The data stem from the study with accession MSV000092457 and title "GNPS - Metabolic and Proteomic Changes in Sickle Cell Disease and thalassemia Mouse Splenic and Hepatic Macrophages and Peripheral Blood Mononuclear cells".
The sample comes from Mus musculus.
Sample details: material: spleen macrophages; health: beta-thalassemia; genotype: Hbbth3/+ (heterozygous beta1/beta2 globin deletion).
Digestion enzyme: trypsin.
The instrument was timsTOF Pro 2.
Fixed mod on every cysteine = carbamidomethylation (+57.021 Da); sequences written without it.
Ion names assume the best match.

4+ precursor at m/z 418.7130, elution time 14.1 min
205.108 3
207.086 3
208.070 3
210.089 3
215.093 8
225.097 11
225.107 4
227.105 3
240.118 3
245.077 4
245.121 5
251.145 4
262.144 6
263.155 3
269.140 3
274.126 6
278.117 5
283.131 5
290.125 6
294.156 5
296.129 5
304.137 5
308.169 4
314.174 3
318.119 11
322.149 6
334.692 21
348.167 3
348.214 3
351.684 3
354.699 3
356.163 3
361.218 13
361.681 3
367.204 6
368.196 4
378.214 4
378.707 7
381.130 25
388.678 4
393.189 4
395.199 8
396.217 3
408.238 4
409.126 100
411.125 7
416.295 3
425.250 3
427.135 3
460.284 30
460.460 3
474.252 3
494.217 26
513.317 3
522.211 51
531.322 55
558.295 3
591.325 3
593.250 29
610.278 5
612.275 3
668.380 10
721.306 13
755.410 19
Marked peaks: 361.218: y3 | 460.284: y4 | 531.322: y5 | 668.380: y6 | 334.692: y6²⁺ | 755.410: y7 | 378.214: y7²⁺ | 409.126: b3 | 522.211: b4 | 593.250: b5 | 721.306: b6 | 245.121: y2-NH3 | 513.317: y5-H2O | 494.217: b9-NH3²⁺ | 381.130: a3 | 207.086: internal SH-H2O | 225.097: internal SH | 304.137: internal PSH-H2O | 308.169: internal HAV | 322.149: internal PSH | 393.189: internal PSHA | 395.199: internal SHAV | 591.325: internal PSHAVV
Likeliest peptide: [Glu->pyro-Glu]-ECHLAQVPSHAVVSR
Match confidence: 65%
Could also be: anything else (35%)
Precursor neutral mass: 1670.823 Da